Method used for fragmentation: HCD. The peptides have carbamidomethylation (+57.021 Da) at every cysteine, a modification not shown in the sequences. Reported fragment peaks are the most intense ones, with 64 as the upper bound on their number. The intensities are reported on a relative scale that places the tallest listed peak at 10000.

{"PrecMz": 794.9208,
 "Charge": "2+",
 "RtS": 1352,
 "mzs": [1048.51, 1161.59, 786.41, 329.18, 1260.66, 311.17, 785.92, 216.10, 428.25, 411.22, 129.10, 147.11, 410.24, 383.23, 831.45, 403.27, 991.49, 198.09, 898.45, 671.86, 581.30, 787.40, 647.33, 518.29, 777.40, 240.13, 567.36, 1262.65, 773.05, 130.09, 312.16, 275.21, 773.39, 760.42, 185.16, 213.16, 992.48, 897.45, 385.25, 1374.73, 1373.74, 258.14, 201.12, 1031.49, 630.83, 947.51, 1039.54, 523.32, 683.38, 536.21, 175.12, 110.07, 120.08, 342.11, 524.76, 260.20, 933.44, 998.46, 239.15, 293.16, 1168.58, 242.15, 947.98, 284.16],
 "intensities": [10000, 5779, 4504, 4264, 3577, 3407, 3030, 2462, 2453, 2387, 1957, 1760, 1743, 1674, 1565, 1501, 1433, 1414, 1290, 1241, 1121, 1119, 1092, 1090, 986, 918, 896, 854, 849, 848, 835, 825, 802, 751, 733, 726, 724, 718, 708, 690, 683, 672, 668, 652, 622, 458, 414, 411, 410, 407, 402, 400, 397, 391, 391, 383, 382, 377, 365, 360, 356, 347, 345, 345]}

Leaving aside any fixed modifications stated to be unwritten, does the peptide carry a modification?
Modifications to report: none.

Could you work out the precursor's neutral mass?
Using (m/z − 1.00728) × 2, the mass is 1587.827 Da.

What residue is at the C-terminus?
Lysine (K)

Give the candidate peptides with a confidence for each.
- QSIVIGCALEDQKK	firm

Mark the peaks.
{"y1-H2O": 129.10, "y1-NH3": 130.09, "y1": 147.11, "IV-CO internal": 185.16, "b2-H2O": 198.09, "SI internal": 201.12, "IV internal": 213.16, "b2": 216.10, "y2": 275.21, "b3-H2O": 311.17, "b3-NH3": 312.16, "b3": 329.18, "y3-H2O": 385.25, "y3": 403.27, "b4-H2O": 410.24, "b4-NH3": 411.22, "b4": 428.25, "y4": 518.29, "b5-H2O": 523.32, "y9^2": 524.76, "y10^2": 581.30, "y11^2": 630.83, "y5": 647.33, "y6": 760.42, "parent-H2O^2": 785.92, "parent-NH3^2": 786.41, "y7": 831.45, "y8": 991.49, "y9-NH3": 1031.49, "y9": 1048.51, "y10": 1161.59, "b11-H2O": 1168.58, "y11": 1260.66, "y12": 1373.74, "y12 M+1": 1374.73}

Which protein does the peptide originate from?
BAG family molecular chaperone regulator 2 (BAG2, O95816), residues 156 to 169.

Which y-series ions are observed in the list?
y1, y2, y3, y4, y5, y6, y7, y8, y9, y10, y11 and y12.

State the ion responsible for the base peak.
What appears at m/z 1048.51 is y9, namely the last 9 residues (GCALEDQKK), charge 1+.

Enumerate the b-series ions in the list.
b2, b3 and b4.